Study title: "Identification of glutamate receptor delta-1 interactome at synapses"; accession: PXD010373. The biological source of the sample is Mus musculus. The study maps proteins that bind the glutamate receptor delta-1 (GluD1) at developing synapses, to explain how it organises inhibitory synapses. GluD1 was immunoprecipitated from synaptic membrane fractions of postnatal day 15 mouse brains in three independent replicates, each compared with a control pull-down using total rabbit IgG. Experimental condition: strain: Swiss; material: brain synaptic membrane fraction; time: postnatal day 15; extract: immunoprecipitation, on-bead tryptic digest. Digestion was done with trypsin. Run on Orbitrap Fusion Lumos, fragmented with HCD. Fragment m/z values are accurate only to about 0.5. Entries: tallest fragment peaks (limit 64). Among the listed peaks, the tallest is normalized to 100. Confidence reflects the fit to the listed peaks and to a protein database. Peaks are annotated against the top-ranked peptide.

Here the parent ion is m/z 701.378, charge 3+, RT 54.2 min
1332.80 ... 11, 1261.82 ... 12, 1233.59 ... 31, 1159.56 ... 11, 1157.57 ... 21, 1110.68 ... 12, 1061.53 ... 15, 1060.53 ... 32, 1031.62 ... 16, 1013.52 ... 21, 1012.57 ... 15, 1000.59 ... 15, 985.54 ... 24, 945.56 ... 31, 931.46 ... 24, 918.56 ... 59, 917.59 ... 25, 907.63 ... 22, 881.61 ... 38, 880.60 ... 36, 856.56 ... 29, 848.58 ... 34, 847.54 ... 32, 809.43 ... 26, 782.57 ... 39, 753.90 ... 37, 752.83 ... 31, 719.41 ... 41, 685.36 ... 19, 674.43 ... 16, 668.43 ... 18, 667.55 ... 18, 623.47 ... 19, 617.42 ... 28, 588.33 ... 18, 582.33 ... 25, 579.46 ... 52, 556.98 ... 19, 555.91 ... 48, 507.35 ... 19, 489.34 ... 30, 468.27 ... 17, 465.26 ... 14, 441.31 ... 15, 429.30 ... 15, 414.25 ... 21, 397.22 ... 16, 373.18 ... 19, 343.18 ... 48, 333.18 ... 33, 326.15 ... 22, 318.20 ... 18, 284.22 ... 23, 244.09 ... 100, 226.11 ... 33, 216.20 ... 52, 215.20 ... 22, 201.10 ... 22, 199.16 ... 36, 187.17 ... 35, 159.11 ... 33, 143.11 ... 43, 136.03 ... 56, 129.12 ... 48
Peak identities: 129.12 -> y1-H2O; 216.20 -> a2; 226.11 -> b2-H2O; 244.09 -> b2; 326.15 -> b3-NH3; 333.18 -> y3; 343.18 -> b3; 397.22 -> b4-NH3; 414.25 -> b4; 468.27 -> b5-NH3; 489.34 -> y5; 588.33 -> y6; 752.83 -> y15++; 809.43 -> y16++; 848.58 -> y8; 880.60 -> y18++; 985.54 -> y20-H2O++; 1261.82 -> y12; 1332.80 -> y13
Plausible peptides:
#1 NEVAALTAAGKEVM(+15.99)IVGVGEK	0.99
Formula: C90H156N24O31S; Matched intensity: 34%; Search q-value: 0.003; Protein match: ATP synthase F(1) complex subunit gamma, mitochondrial (Atp5f1c, Q91VR2); Residues: 116-136; Taxon: Mus musculus; Residues the ladder does not order: N1-E2, T7-A8, G10-V13, M14-I15, G17-V18, G19-K21